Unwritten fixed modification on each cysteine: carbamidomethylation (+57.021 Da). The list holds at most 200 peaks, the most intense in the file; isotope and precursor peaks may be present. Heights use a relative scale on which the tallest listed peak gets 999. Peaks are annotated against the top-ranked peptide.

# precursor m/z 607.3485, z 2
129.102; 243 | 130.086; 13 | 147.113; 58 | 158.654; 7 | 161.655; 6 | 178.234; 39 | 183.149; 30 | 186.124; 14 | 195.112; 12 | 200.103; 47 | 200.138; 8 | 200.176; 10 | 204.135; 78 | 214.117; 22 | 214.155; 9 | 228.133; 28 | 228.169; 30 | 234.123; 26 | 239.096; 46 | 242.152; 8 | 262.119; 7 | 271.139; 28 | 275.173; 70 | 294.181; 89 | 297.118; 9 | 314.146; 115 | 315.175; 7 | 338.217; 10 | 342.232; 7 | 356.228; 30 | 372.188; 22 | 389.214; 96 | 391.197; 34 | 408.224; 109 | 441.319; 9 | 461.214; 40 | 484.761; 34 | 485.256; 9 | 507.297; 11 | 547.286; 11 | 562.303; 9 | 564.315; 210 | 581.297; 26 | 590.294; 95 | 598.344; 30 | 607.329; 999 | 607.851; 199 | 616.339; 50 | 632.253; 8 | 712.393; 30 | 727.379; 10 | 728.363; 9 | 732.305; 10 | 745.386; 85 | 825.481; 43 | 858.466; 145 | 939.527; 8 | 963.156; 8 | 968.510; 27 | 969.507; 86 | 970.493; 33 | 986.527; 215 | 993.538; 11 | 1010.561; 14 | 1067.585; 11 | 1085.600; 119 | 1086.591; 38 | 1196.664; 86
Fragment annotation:
147.113: y1
204.135: y2
275.173: y3
389.214: y4
616.339: y6
745.386: y7
858.466: y8
986.527: y9
1085.600: y10
228.169: b2
356.228: b3
712.393: b6
825.481: b7
939.527: b8
1010.561: b9
1067.585: b10
129.102: y1-H2O
130.086: y1-NH3
186.124: y2-H2O
372.188: y4-NH3
727.379: y7-H2O
728.363: y7-NH3
968.510: y9-H2O
969.507: y9-NH3
484.761: y9-H2O++
485.256: y9-NH3++
338.217: b3-H2O
993.538: b9-NH3
200.176: a2
598.344: prec-H2O++
200.138: int(VQ-CO)
228.133: int(VQ)
Best hit: KVQLENINAGK (prob. 99%)
Chemical formula: C52H92N16O17 | Monoisotopic mass: 1212.6826 Da | Error: -0.2 ppm | Intensity explained: 40% | Backbone bonds with an ion: 10 of 10 | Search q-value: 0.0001 | Neutral mass: 1212.682 Da

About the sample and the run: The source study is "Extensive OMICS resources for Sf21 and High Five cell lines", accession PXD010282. Species listed for the study: Spodoptera frugiperda and Trichoplusia ni. The sample: strain: High Five; material: cells; extract: tryptic peptides, high pH reversed-phase prefractionated; method: MaxQuant Andromeda peak list, HCD FTMS. Proteins were proteolysed with trypsin. Multiply charged fragments may be listed at their singly charged m/z, since the data were charge-deconvoluted.